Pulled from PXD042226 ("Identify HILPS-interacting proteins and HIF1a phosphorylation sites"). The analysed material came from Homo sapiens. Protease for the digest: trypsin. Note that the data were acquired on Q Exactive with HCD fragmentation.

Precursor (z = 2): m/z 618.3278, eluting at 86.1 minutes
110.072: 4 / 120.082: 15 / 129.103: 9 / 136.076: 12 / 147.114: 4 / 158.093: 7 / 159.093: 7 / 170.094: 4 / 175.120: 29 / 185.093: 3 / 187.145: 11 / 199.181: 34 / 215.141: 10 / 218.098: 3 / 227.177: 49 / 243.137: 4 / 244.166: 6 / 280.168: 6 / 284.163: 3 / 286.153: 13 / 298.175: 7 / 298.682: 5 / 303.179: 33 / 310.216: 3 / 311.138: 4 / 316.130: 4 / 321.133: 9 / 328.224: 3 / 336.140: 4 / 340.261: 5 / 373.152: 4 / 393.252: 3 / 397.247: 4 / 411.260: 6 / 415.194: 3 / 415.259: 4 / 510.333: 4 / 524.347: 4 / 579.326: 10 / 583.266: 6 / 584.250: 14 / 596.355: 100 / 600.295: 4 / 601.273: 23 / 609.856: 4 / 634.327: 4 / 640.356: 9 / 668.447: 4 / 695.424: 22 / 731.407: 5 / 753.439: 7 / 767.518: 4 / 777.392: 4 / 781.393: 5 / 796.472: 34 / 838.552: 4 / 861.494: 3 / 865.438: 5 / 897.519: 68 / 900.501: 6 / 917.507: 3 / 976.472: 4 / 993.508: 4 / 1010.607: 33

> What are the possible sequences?
  MGFFLSLHQR (confidence 90%)

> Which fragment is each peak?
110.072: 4 Imm-H / 120.082: 15 Imm-F / 129.103: 9 none / 136.076: 12 none / 147.114: 4 none / 158.093: 7 y1-NH3 / 159.093: 7 none / 170.094: 4 none / 175.120: 29 y1 / 185.093: 3 none / 187.145: 11 none / 199.181: 34 none / 215.141: 10 none / 218.098: 3 none / 227.177: 49 none / 243.137: 4 none / 244.166: 6 none / 280.168: 6 none / 284.163: 3 none / 286.153: 13 y2-NH3 / 298.175: 7 none / 298.682: 5 none / 303.179: 33 y2 / 310.216: 3 none / 311.138: 4 none / 316.130: 4 none / 321.133: 9 none / 328.224: 3 none / 336.140: 4 b3 / 340.261: 5 none / 373.152: 4 none / 393.252: 3 none / 397.247: 4 none / 411.260: 6 none / 415.194: 3 none / 415.259: 4 none / 510.333: 4 none / 524.347: 4 none / 579.326: 10 none / 583.266: 6 none / 584.250: 14 none / 596.355: 100 none / 600.295: 4 none / 601.273: 23 none / 609.856: 4 none / 634.327: 4 none / 640.356: 9 y5 / 668.447: 4 none / 695.424: 22 none / 731.407: 5 none / 753.439: 7 y6 / 767.518: 4 none / 777.392: 4 none / 781.393: 5 none / 796.472: 34 none / 838.552: 4 none / 861.494: 3 none / 865.438: 5 none / 897.519: 68 none / 900.501: 6 none / 917.507: 3 none / 976.472: 4 none / 993.508: 4 none / 1010.607: 33 none
Apparently also in the isolation window: ILITTVPPNLR, charge 2, m/z 618.89; its peaks: 227.18 b2, 340.26 b3, 596.36 y5, 695.42 y6, 796.47 y7, 897.52 y8, 1010.61 y9